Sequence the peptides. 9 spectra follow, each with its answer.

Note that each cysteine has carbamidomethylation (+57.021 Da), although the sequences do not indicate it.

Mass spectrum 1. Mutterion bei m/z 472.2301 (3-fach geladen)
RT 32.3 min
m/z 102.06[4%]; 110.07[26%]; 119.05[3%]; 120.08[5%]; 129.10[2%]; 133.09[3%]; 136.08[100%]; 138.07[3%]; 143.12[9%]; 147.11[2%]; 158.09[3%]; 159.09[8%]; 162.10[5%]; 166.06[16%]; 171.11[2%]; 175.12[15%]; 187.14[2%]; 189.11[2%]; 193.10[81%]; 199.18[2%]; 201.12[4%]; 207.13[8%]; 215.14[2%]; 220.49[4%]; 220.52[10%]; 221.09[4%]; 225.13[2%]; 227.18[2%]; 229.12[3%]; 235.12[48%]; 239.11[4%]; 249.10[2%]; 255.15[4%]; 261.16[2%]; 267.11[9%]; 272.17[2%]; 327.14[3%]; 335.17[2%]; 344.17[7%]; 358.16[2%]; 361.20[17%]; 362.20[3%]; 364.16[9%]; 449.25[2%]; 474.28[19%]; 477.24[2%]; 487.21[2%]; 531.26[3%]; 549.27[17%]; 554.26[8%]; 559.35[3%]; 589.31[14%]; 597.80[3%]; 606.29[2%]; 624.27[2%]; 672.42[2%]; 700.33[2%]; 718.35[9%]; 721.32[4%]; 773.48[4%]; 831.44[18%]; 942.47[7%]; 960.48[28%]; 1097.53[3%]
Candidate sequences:
1) GYPHEIEDIWR, 99%
Species: Toxoplasma gondii
Matched peaks:
  102.06 immonium E
  110.07 immonium H
  136.08 immonium Y
  158.09 y1-NH3
  159.09 immonium W
  175.12 y1
  193.10 a2
  201.12 int(DI-CO)
  207.13 int(PH-CO)
  221.09 b2
  229.12 int(DI)
  235.12 int(PH)
  239.11 int(HE-CO)
  249.10 int(HE-H2O)
  267.11 int(HE)
  344.17 y2-NH3
  358.16 int(IED)
  361.20 y2
  364.16 int(PHE)
  474.28 y3
  477.24 int(PHEI)
  487.21 int(EIED)
  549.27 y8++
  589.31 y4
  597.80 y9++
  606.29 int(PHEIE)
  718.35 y5
  721.32 int(PHEIED)
  831.44 y6
  942.47 y7-H2O
  960.48 y7
  1097.53 y8

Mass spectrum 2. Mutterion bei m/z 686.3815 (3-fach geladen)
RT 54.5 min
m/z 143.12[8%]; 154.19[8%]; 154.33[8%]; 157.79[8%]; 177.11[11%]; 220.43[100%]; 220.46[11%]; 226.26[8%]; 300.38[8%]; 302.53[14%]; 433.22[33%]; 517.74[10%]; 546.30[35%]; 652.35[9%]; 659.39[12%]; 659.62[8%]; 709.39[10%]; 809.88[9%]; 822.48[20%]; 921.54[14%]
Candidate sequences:
1) VPAAIQELVSTSTTLLGSGGR, 90%
Species: Toxoplasma gondii
Matched peaks:
  433.22 y5
  546.30 y6
  659.39 y7
  709.39 b7
  822.48 b8
  921.54 b9

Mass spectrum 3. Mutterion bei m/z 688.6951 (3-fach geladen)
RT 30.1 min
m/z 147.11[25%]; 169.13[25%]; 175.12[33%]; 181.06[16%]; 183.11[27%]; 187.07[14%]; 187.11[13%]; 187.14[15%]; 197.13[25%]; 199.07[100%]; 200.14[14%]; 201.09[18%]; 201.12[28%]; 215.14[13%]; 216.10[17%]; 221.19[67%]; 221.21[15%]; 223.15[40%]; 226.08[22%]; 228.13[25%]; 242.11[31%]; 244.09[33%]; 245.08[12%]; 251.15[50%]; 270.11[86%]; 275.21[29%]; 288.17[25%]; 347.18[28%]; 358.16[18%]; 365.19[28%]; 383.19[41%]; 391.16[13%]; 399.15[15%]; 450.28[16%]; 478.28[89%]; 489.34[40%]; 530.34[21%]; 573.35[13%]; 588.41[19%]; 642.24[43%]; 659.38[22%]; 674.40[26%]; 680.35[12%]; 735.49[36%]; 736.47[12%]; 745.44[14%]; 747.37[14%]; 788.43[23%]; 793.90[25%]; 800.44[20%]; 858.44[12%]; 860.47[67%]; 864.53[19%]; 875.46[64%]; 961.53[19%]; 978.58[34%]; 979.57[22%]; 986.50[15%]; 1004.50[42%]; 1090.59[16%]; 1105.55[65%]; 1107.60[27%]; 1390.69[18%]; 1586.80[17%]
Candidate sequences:
1) HLNIPVADVTESEELNRK, 99%
Matched peaks:
  147.11 y1
  223.15 a2
  251.15 b2
  288.17 b5++
  347.18 b3-H2O
  365.19 b3
  383.19 int(PVAD)
  450.28 a4
  478.28 b4
  530.34 y4
  659.38 y5
  674.40 b6
  745.44 b7
  788.43 y6
  793.90 y14++
  858.44 y7-NH3
  860.47 b8
  875.46 y7
  1004.50 y8
  1105.55 y9
  1390.69 y12
  1586.80 y14

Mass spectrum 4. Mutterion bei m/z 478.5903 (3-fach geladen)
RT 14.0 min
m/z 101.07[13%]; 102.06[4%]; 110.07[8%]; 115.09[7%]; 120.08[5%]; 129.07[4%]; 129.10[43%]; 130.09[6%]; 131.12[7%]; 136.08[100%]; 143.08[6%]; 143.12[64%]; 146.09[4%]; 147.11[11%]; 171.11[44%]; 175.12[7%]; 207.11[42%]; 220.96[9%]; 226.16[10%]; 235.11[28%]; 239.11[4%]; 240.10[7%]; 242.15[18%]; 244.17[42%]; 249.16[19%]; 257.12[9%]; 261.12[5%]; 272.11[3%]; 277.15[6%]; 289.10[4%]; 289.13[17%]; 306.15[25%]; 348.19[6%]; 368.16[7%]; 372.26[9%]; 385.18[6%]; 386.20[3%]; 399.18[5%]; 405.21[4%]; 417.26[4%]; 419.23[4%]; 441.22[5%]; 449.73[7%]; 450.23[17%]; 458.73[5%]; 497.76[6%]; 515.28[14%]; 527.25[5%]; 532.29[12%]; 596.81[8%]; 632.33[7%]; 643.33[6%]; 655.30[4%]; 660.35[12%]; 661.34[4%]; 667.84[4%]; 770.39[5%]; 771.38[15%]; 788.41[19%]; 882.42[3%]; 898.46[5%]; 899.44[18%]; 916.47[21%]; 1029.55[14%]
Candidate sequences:
1) VAAYLQQQCKPK, 99%
Species: Toxoplasma gondii
Matched peaks:
  101.07 immonium Q
  115.09 int(AA-CO)
  129.10 y1-H2O
  130.09 y1-NH3
  136.08 immonium Y
  143.08 int(AA)
  143.12 a2
  147.11 y1
  171.11 b2
  207.11 int(AY-CO)
  226.16 y2-H2O
  235.11 int(AY)
  242.15 b3
  244.17 y2
  249.16 int(YL-CO)
  257.12 int(QQ)
  277.15 int(YL)
  289.10 int(QC)
  289.13 int(CK)
  306.15 int(AAY)
  348.19 int(AYL)
  372.26 y3
  385.18 int(QQQ)
  386.20 y6-NH3++
  405.21 b4
  419.23 int(AAYL)
  450.23 y7-NH3++
  458.73 y7++
  515.28 y8++
  532.29 y4
  596.81 y9++
  632.33 y10++
  660.35 y5
  667.84 y11++
  771.38 y6-NH3
  788.41 y6
  899.44 y7-NH3
  916.47 y7
  1029.55 y8

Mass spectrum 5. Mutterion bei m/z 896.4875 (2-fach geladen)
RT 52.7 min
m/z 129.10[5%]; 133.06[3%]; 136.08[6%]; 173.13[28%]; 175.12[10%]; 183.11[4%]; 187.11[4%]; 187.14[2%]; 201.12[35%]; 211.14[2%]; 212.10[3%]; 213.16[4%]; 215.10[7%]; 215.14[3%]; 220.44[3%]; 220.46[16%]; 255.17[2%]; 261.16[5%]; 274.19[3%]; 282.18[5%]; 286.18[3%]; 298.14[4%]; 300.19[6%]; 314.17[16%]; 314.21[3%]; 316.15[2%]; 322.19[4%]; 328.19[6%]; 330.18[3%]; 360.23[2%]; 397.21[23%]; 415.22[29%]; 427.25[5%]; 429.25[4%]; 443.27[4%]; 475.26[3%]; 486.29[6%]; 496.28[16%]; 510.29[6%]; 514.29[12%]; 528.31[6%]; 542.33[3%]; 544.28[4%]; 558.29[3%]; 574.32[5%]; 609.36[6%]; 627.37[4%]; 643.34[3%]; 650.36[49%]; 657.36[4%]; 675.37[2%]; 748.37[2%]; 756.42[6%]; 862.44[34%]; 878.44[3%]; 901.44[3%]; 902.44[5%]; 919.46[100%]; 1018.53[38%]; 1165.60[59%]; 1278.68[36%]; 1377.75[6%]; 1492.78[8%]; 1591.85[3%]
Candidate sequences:
1) TVVDVIFVGPDGSALFR, 99%
Matched peaks:
  173.13 a2
  175.12 y1
  183.11 b2-H2O
  187.11 int(VD-CO)
  201.12 b2
  213.16 int(VI)
  215.10 int(VD)
  261.16 int(IF)
  282.18 b3-H2O
  300.19 b3
  314.17 int(VVD)
  322.19 y2
  328.19 int(DVI)
  360.23 int(VIF)
  397.21 b4-H2O
  415.22 b4
  427.25 int(VDVI)
  475.26 int(DVIF)
  486.29 a5
  496.28 b5-H2O
  514.29 b5
  609.36 b6-H2O
  627.37 b6
  650.36 y6
  756.42 b7-H2O
  862.44 y8
  902.44 y9-NH3
  919.46 y9
  1018.53 y10
  1165.60 y11
  1278.68 y12
  1377.75 y13
  1492.78 y14
  1591.85 y15

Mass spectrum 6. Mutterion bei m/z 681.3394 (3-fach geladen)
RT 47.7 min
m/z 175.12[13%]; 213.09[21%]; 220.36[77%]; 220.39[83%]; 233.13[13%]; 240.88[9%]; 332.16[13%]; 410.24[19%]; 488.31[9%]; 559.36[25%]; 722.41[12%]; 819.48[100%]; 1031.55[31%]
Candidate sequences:
1) QLGFTFADMPDPYALTVR, 90%
Matched peaks:
  175.12 y1
  213.09 int(PD)
  332.16 int(PYA)
  410.24 y7++
  488.31 y4
  559.36 y5
  722.41 y6
  819.48 y7
  1031.55 y9

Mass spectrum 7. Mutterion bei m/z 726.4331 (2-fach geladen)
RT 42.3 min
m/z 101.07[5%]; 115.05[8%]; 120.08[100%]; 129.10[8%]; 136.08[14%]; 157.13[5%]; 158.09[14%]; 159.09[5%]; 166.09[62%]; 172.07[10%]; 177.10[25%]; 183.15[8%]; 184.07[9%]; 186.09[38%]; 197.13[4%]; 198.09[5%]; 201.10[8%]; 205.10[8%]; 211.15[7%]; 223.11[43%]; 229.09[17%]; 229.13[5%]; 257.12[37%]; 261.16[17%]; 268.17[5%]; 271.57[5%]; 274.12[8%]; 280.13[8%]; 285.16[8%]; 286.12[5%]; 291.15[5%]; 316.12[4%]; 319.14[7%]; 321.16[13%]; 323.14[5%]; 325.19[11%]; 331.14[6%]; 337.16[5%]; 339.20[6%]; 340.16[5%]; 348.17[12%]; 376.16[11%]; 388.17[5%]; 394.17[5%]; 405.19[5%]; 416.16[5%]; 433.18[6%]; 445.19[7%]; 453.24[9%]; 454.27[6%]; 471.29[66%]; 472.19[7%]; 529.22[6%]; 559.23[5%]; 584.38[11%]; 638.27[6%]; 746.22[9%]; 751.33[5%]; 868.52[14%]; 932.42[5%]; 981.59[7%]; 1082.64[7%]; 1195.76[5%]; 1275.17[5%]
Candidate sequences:
1) NAALTIGNILPLNK, 99%
Species: Toxoplasma gondii
Matched peaks:
  129.10 y1-H2O
  158.09 a2
  186.09 b2
  229.13 a3
  257.12 b3
  261.16 y2
  285.16 int(IGN)
  325.19 int(PLN)
  453.24 b5-H2O
  454.27 y4-NH3
  471.29 y4
  584.38 y5
  868.52 y8
  981.59 b10
  1082.64 y10
  1195.76 y11

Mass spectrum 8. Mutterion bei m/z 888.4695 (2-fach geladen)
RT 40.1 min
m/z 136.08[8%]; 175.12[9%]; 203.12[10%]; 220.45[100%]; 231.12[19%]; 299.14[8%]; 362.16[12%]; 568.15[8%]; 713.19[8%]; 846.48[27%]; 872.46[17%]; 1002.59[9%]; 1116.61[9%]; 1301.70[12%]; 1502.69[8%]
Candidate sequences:
1) VMMINANGVPIALYNR, 90%
Species: Toxoplasma gondii
Matched peaks:
  136.08 immonium Y
  175.12 y1
  203.12 a2
  231.12 b2
  362.16 b3
  846.48 y7
  1301.70 y12

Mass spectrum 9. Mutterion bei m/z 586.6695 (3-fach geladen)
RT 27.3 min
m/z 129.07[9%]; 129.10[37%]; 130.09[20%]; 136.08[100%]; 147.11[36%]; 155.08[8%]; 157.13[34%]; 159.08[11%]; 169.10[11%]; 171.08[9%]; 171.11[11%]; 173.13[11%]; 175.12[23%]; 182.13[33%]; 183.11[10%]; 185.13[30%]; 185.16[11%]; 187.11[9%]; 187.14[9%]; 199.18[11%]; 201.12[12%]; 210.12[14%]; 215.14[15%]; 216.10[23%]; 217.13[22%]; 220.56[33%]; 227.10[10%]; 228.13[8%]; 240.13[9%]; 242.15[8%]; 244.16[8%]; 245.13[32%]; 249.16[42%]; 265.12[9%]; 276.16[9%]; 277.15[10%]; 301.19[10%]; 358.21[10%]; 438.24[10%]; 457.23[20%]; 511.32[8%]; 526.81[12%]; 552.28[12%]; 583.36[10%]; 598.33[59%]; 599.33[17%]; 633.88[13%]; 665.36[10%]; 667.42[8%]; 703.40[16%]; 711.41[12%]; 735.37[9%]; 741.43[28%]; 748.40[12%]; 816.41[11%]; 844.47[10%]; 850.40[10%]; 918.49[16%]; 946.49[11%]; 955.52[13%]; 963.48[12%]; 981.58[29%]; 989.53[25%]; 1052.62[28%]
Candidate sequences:
1) LYTNTLASQVRPLGPK, 99%
Matched peaks:
  129.10 y1-H2O
  130.09 y1-NH3
  136.08 immonium Y
  147.11 y1
  244.16 y2
  249.16 a2
  277.15 b2
  301.19 y3
  511.32 y5
  526.81 y10++
  583.36 y11++
  633.88 y12++
  667.42 y6
  741.43 y14++
  981.58 y9
  1052.62 y10

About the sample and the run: The analysed material came from Toxoplasma gondii RH. Sample conditions: strain: RH TIR1; material: tachyzoites grown in human foreskin fibroblasts; genotype: VMP1 auxin-inducible degron, HA-tagged; treatment: no auxin (IAA); time: 48 h post-infection; extract: anti-HA immunoprecipitate. Cleavage enzyme: trypsin. Peptides were fragmented with HCD and the spectra were recorded on Q Exactive HF.